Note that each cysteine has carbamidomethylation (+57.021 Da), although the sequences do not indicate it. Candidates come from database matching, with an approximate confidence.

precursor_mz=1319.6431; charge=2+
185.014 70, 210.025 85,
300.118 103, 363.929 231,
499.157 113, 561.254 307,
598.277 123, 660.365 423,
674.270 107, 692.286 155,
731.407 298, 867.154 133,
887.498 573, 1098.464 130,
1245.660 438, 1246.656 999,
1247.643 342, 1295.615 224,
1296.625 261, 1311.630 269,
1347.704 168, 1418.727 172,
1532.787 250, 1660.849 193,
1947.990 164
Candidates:
- (ac)-SSTKDMSTVQNATPFNGVAPSTTVR - 90%
PTMs: acetylation on the N-terminus; Elemental formula: C110H180N32O41S; Cleavages seen: 6 of 24; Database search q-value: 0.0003; Precursor neutral mass: 2637.272 Da; Order not fixed by the main ion series: S1-D5, S7-T13, P14-N16, G17-V18, P20-R25
Identified fragments: b3-H2O (300.118), b5 (561.254), y6 (660.365), b6 (692.286), y7 (731.407), y9 (887.498), y12 (1245.660)

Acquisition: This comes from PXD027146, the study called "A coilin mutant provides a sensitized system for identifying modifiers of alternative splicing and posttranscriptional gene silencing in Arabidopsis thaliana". Origin (species): Arabidopsis thaliana. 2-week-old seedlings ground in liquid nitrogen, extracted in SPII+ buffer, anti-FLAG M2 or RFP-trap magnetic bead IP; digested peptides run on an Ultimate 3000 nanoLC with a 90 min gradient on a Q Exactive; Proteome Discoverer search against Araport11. Sample details: strain: Col-0; material: seedlings; time: 2 weeks old. Cleaved with trypsin. For these measurements the instrument was Q Exactive and fragmentation was done by HCD.